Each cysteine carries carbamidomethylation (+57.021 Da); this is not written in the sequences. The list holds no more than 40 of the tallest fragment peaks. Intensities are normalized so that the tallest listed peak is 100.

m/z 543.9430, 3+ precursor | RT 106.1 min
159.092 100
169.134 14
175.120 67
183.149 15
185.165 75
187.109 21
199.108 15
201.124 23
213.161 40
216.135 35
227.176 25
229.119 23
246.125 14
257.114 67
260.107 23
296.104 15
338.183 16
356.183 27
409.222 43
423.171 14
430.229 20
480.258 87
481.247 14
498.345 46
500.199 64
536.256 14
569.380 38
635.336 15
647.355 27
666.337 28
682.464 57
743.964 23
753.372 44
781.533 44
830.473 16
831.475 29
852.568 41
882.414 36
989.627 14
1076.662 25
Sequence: LVVCYIESWAAYR (confidence 0.99)
Mods: only the fixed ones
Elemental formula: C76H112N18O20S
Error: +3.1 ppm
Bond coverage: 8 of 12
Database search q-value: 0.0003
Protein: Chitinase-related protein 1 (BmChiR1, Q9BLI6)
Location: 150-162
Order taken from the database: L1-V2, V3-I6
Matched peaks: 175.120 is y(1), 338.183 is y(2), 409.222 is y(3), 480.258 is y(4), 666.337 is y(5), 753.372 is y(6), 882.414 is y(7), 213.161 is b(2), 185.165 is a(2), 423.171 is int(VCY), 536.256 is int(VCYI), 159.092 is imm W

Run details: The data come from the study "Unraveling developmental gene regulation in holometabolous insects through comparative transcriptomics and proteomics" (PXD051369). The sample was obtained from Bombyx mori. Conditions of this sample: material: whole animal; time: pupa, day 3 post-pupation; stage: pupa. The protein sample was treated with trypsin for digestion. The mass spectrometer used was Orbitrap Exploris 480, with HCD as the fragmentation method.